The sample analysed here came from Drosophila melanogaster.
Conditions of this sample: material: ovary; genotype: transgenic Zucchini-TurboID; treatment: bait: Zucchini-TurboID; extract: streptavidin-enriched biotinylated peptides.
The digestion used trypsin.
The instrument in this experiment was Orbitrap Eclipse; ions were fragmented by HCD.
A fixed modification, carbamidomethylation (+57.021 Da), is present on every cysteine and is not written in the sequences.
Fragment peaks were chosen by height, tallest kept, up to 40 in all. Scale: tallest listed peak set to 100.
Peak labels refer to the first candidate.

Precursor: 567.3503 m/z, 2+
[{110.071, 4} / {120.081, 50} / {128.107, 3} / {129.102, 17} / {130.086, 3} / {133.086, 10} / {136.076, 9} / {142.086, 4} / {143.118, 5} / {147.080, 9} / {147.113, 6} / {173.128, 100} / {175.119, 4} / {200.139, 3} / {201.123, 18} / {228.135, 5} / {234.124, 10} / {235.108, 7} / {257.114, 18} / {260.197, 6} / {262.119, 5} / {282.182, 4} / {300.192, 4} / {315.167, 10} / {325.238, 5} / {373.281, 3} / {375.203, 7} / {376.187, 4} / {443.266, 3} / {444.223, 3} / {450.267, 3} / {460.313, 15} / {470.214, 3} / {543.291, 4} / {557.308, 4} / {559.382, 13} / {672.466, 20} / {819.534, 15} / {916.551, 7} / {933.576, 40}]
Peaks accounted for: y1+ +K (147.113), y2+ +L (260.197), y3+ +L (373.281), y4+ +S (460.313), y5+ +V (559.382), y6+ +L (672.466), y7+ +F (819.534), y8+ +N (933.576), b2+ +SI (201.123), b3+ +N (315.167), y1-H2O+ (129.102), y1-NH3+ (130.086), y8-NH3+ (916.551), b4-H2O+ (444.223), b5-H2O+ (557.308), a2+ (173.128), IN-CO internal (200.139), IN internal (228.135), NF-CO internal (234.124), NF internal (262.119), LVS-H2O internal (282.182), LVS internal (300.192), INF internal (375.203), imm F (120.081)
Plausible peptides:
  SINFLVSLLK, secure, 99%
Mods: none
Molecular formula: C54H92N12O14
Calculated monoisotopic mass: 1132.6856 Da
Precursor mass error: +0.4 ppm
Explained intensity: 80%
Cleavages seen: 8 of 9
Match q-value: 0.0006
Specificity: one end was not made by the enzyme